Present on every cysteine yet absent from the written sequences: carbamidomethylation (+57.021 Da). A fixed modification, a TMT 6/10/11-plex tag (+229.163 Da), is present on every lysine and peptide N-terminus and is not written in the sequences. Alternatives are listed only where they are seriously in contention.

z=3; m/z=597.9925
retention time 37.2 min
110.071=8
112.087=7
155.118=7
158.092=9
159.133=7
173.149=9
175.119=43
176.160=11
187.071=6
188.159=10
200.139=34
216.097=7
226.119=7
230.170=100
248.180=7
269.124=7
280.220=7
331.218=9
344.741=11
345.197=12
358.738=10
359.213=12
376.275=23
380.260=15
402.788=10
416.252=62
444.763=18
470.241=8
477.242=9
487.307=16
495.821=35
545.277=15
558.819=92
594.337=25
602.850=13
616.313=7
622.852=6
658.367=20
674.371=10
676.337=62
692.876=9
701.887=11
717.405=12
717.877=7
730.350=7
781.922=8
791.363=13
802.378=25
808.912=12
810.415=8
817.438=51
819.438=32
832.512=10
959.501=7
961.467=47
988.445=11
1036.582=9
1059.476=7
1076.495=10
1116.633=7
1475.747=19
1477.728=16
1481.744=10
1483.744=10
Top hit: KEDGLDAQSSQR, probability 0.99
Calculated mass: 1790.9528 Da; Matched intensity: 49%; Bond coverage: 9 of 11; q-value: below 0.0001; Protein's organism: Drosophila melanogaster; Stretches of unproven order: K1-E2, S10-Q11
Peak labels: 230.170 -> tag ion, 558.819 -> b6 2+, 416.252 -> b3 2+, 676.337 -> y6, 961.467 -> y9, 175.119 -> y1, 594.337 -> b7 2+, 658.367 -> b8 2+, 444.763 -> b4 2+, 791.363 -> y7, 701.887 -> b9 2+, 1076.495 -> y10, 358.738 -> b2 2+, 692.876 -> b9-H2O 2+, 477.242 -> y4, 158.092 -> y1-NH3, 1059.476 -> y10-NH3, 112.087 -> immonium R-NH3, 1116.633 -> b6

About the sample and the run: The sample was prepared from Drosophila melanogaster. Protease used: trypsin. Mass spectrometer Orbitrap Fusion, fragmentation HCD.